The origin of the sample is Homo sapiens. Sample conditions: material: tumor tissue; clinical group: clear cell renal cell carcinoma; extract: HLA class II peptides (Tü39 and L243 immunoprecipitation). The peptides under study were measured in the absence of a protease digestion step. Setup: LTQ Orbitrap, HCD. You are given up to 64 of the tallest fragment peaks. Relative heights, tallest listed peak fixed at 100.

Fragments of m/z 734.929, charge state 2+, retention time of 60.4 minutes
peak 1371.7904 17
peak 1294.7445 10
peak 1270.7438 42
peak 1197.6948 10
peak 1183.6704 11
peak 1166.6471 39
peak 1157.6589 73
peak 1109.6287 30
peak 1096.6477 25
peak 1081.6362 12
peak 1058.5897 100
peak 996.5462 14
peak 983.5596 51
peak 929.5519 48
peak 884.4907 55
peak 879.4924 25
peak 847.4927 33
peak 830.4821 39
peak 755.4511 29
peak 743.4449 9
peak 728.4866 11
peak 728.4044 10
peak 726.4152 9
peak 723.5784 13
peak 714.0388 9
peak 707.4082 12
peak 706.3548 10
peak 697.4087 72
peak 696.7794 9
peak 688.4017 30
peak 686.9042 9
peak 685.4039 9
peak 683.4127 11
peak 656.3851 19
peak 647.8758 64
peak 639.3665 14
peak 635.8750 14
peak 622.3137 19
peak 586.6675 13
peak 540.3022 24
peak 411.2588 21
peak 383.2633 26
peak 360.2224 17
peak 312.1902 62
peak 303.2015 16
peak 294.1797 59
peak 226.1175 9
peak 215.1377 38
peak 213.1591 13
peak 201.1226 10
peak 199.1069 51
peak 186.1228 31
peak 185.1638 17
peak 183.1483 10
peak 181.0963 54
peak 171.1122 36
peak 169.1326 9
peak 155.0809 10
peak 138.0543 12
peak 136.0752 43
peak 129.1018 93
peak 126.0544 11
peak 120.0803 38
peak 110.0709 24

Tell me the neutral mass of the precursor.
A neutral mass of 1467.843 Da follows from (m/z − 1.00728) × 2.

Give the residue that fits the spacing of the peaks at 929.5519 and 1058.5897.
Taking the difference yields 129.0378, in agreement with glutamate (E), residue mass 129.0426.

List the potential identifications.
PTLVEVSRNLGKVG
Estimated probability: 0.98
Next best: nothing close

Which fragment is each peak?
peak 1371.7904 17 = y13
peak 1294.7445 10 = b12
peak 1270.7438 42 = y12
peak 1197.6948 10 = ?
peak 1183.6704 11 = ?
peak 1166.6471 39 = b11
peak 1157.6589 73 = y11
peak 1109.6287 30 = b10
peak 1096.6477 25 = ?
peak 1081.6362 12 = a10
peak 1058.5897 100 = y10
peak 996.5462 14 = b9
peak 983.5596 51 = ?
peak 929.5519 48 = y9
peak 884.4907 55 = ?
peak 879.4924 25 = ?
peak 847.4927 33 = ?
peak 830.4821 39 = y8
peak 755.4511 29 = ?
peak 743.4449 9 = y7
peak 728.4866 11 = ?
peak 728.4044 10 = ?
peak 726.4152 9 = ?
peak 723.5784 13 = ?
peak 714.0388 9 = ?
peak 707.4082 12 = ?
peak 706.3548 10 = ?
peak 697.4087 72 = b13++
peak 696.7794 9 = ?
peak 688.4017 30 = b13-H2O++
peak 686.9042 9 = ?
peak 685.4039 9 = ?
peak 683.4127 11 = ?
peak 656.3851 19 = ?
peak 647.8758 64 = b12++
peak 639.3665 14 = b6
peak 635.8750 14 = y12++
peak 622.3137 19 = ?
peak 586.6675 13 = ?
peak 540.3022 24 = b5
peak 411.2588 21 = b4
peak 383.2633 26 = a4
peak 360.2224 17 = y4
peak 312.1902 62 = b3
peak 303.2015 16 = y3
peak 294.1797 59 = b3-H2O
peak 226.1175 9 = ?
peak 215.1377 38 = internal-TL
peak 213.1591 13 = internal-LV
peak 201.1226 10 = ?
peak 199.1069 51 = b2
peak 186.1228 31 = internal-GK
peak 185.1638 17 = internal-LV-CO
peak 183.1483 10 = ?
peak 181.0963 54 = b2-H2O
peak 171.1122 36 = a2
peak 169.1326 9 = ?
peak 155.0809 10 = ?
peak 138.0543 12 = ?
peak 136.0752 43 = ?
peak 129.1018 93 = ?
peak 126.0544 11 = ?
peak 120.0803 38 = ?
peak 110.0709 24 = ?

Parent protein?
Albumin (ALB, P02768), residues 445 to 458.